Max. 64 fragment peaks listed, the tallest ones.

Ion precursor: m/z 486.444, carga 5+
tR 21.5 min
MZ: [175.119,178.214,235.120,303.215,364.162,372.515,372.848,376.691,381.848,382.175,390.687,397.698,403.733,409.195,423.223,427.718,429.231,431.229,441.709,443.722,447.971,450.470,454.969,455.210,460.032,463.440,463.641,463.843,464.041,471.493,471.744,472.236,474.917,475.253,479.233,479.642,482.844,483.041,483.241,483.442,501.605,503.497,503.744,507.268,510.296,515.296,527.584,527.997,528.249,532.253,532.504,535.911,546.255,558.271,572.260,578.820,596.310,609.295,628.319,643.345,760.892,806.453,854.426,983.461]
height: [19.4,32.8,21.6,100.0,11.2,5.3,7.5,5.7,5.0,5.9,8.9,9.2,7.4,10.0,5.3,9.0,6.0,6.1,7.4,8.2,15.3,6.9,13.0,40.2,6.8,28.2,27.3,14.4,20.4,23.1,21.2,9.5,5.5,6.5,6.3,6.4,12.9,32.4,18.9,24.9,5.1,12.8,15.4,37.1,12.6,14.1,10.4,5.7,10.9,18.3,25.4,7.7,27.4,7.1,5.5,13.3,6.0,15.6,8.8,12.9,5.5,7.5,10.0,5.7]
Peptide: DHRHPHEPHEHGRPPPPDKR [very high, 99%]
Modified residues: none
Formula: C104H154N40O29
Intensity explained: 64%
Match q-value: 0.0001
Protein match: Histidine-rich glycoprotein (EGK_11809, G7MJ28)
Protein positions: 286-305
Taxon: Macaca mulatta
Precursor neutral mass: 2427.184 Da
Order not shown by the fragments: H2-R3, P5-H6, G12-R13, P17-D18
Matched peaks: 175.119 is y1+, 235.120 is internal HP, 303.215 is y2+, 364.162 is internal PHE, 381.848 is b9+++, 382.175 is b6-NH3++, 390.687 is b6++, 403.733 is y7++, 409.195 is b3+, 429.231 is y11+++, 431.229 is internal HRH, 455.210 is b7++, 463.440 is y19^5, 463.641 is y19^5 isotope, 463.843 is y19^5 2nd isotope, 464.041 is y19^5 3rd isotope, 474.917 is y12+++, 475.253 is y12+++ isotope, 482.844 is precursor-H2O^5, 483.041 is precursor-NH3^5, 483.241 is precursor-NH3^5 isotope, 483.442 is precursor-NH3^5 2nd isotope, 503.744 is b8++, 507.268 is y13+++, 510.296 is y9++, 515.296 is y4+, 528.249 is b4-H2O+, 546.255 is b4+, 572.260 is b9++, 578.820 is y10++, 628.319 is y16+++, 643.345 is y11++, 806.453 is y7+

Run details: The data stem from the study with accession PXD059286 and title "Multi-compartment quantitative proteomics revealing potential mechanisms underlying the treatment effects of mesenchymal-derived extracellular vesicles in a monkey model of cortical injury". Material from Macaca mulatta was analysed. Experimental condition: material: depleted plasma; health: cortical injury of primary motor cortex; time: 14 days after injury (before second infusion). The peptides result from digestion with trypsin. Instrument used: Orbitrap Fusion Lumos. Fragmentation used: HCD.